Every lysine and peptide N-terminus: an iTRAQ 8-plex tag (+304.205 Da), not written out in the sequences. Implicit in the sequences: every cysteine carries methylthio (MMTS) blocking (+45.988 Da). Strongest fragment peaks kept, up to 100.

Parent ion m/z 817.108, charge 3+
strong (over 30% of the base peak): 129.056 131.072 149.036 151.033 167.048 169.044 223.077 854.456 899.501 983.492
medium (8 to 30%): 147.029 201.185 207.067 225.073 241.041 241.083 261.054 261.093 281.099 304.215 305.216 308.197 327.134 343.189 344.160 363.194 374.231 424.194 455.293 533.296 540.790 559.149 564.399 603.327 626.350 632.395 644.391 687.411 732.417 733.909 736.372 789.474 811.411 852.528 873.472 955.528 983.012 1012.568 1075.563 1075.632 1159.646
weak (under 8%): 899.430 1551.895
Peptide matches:
1. SFSLDEPPLFIPDNIATIR - 90%
Matched intensity: 23%; Bond coverage: 7 of 18; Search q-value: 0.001; Species: Homo sapiens; Neutral mass: 2448.302 Da; Residues whose order the peaks leave open: S1-S3, L4-D5, P7-L9, P12-D13, N14-R19
Ions assigned: 687.411 -> y6+ | 899.501 -> y8+ | 1012.568 -> y9+ | 1159.646 -> y10+ | 733.909 -> y13++ | 626.350 -> b3+ | 854.456 -> b5+ | 983.492 -> b6+ | 308.197 -> int PPL

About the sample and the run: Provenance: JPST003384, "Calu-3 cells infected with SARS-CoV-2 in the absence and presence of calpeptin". The sample under study is from Homo sapiens. The sample: strain: Calu-3; material: cells. The digest was prepared with trypsin. MS/MS acquired on TripleTOF 5600.